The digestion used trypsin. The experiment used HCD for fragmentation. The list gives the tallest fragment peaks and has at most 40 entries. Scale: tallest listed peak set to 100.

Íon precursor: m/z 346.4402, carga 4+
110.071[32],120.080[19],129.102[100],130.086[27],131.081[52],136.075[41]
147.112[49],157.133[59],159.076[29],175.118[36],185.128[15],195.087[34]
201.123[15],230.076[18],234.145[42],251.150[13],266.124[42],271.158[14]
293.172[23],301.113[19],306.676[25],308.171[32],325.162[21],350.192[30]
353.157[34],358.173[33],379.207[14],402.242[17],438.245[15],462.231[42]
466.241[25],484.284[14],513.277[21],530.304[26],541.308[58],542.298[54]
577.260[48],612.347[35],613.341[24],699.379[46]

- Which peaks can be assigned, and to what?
  110.07 Imm-H, 129.10 y1-H2O, 130.09 y1-NH3, 131.08 internal AS-CO, 147.11 y1, 157.13 a2, 159.08 internal AS, 185.13 b2, 195.09 internal GH, 201.12 internal IS, 230.08 internal ND, 234.15 y2, 251.15 internal HI, 266.12 internal AGH, 271.16 y5++, 301.11 internal NDA, 306.68 y6++, 308.17 internal GHI, 350.19 y7++, 353.16 internal SAGH, 358.17 internal KND, 379.21 internal AGHI, 484.28 y4, 541.31 y5, 542.30 b5, 612.35 y6, 699.38 y7

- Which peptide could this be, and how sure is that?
    ALKNDAASAGHISK | near certain, 99%